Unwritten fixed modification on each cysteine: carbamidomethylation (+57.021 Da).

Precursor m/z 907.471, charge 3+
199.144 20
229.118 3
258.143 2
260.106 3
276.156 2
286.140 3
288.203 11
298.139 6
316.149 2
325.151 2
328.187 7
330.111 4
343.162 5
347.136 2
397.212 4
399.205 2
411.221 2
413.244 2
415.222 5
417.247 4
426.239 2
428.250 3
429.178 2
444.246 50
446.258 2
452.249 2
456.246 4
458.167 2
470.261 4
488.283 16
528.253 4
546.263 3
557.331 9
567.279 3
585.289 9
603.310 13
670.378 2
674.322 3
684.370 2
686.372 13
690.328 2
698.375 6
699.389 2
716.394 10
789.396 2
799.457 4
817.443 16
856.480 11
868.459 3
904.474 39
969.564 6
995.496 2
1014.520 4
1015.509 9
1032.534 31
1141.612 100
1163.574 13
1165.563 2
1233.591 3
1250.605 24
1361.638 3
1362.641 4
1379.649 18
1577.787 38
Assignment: AM(+15.99)EGAGTDEKTLIEILATRTN(+0.98)AEIR 40% / AM(+15.99)EGAGTDEKTLIEILATRTNAEIR picked at isotope +1 20%
Deamidation and a 13C precursor both add about 1 Da.
Precursor neutral mass: 2719.391 Da
Identified fragments under the best match:
199.144 20 none
229.118 3 none
258.143 2 none
260.106 3 none
276.156 2 none
286.140 3 none
288.203 11 y2
298.139 6 none
316.149 2 none
325.151 2 none
328.187 7 none
330.111 4 b3-H2O
343.162 5 none
347.136 2 none
397.212 4 none
399.205 2 none
411.221 2 none
413.244 2 none
415.222 5 none
417.247 4 y3
426.239 2 none
428.250 3 none
429.178 2 none
444.246 50 none
446.258 2 none
452.249 2 none
456.246 4 none
458.167 2 b5-H2O
470.261 4 none
488.283 16 y4
528.253 4 none
546.263 3 none
557.331 9 none
567.279 3 none
585.289 9 none
603.310 13 y5
670.378 2 none
674.322 3 none
684.370 2 none
686.372 13 none
690.328 2 none
698.375 6 none
699.389 2 none
716.394 10 none
789.396 2 none
799.457 4 none
817.443 16 none
856.480 11 none
868.459 3 none
904.474 39 none
969.564 6 none
995.496 2 none
1014.520 4 none
1015.509 9 y9-NH3
1032.534 31 none
1141.612 100 none
1163.574 13 none
1165.563 2 none
1233.591 3 none
1250.605 24 none
1361.638 3 none
1362.641 4 none
1379.649 18 none
1577.787 38 none

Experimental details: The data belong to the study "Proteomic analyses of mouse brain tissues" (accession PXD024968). Derived from Mus musculus. Protein digestion was performed with trypsin. Setup: Q Exactive HF, HCD.